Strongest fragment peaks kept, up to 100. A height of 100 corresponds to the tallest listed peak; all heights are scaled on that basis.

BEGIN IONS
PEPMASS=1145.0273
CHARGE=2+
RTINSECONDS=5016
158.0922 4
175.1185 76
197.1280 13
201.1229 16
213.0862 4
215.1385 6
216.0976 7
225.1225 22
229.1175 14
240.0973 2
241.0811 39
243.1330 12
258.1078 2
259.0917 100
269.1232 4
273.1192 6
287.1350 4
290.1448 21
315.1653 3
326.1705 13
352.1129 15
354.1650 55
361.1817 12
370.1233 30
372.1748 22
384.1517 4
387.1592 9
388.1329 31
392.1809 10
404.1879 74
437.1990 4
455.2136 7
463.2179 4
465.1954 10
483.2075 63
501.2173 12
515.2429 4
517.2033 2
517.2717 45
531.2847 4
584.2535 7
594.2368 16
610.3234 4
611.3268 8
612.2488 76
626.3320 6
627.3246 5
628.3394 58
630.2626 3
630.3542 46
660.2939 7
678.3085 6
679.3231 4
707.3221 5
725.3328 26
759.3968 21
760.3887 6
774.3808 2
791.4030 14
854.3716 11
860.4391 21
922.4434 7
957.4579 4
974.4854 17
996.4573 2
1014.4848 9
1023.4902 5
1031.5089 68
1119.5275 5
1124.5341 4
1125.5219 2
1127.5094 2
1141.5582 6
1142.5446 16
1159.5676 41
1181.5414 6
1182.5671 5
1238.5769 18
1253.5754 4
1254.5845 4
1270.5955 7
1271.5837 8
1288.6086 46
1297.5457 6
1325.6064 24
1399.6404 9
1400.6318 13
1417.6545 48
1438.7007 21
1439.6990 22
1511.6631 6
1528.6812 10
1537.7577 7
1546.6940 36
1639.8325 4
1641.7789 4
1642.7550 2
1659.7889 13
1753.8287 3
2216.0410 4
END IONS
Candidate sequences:
  Q(deam)LEEELEEEQGNTELINDR (prob. 90%)
PTMs: deamidation on Q1
Precursor mass error: +4.7 ppm
Cleavages seen: 17 of 18
Peaks accounted for: 158.0922 = y1-NH3 | 175.1185 = y1 | 215.1385 = a2 | 216.0976 = int NT | 225.1225 = b2-H2O | 240.0973 = int EQ-H2O | 241.0811 = int EE-H2O | 243.1330 = b2 | 258.1078 = int EQ | 259.0917 = int EE | 273.1192 = y2-NH3 | 290.1448 = y2 | 354.1650 = b3-H2O | 370.1233 = int EEE-H2O | 372.1748 = b3 | 387.1592 = y3-NH3 | 388.1329 = int EEE | 404.1879 = y3 | 483.2075 = b4-H2O | 501.2173 = b4 | 517.2717 = y4 | 612.2488 = b5-H2O | 630.2626 = b5 | 630.3542 = y5 | 725.3328 = b6-H2O | 759.3968 = y6 | 854.3716 = b7-H2O | 860.4391 = y7 | 957.4579 = y8-NH3 | 974.4854 = y8 | 1014.4848 = y9-NH3 | 1031.5089 = y9 | 1141.5582 = y10-H2O | 1142.5446 = y10-NH3 | 1159.5676 = y10 | 1270.5955 = y11-H2O | 1271.5837 = y11-NH3 | 1288.6086 = y11 | 1297.5457 = b11-H2O | 1399.6404 = y12-H2O | 1400.6318 = y12-NH3 | 1417.6545 = y12 | 1528.6812 = y13-H2O | 1546.6940 = y13 | 1641.7789 = y14-H2O | 1642.7550 = y14-NH3 | 1659.7889 = y14

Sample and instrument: The sample was sourced from Homo sapiens. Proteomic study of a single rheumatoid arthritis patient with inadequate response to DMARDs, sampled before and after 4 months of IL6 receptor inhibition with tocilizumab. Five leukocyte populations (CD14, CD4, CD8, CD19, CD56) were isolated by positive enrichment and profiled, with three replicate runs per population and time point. Sample conditions: clinical group: rheumatoid arthritis; material: CD4+ T cells; treatment: tocilizumab; time: 4 months; method: LC-MS/MS Q Exactive. Fragmentation by HCD.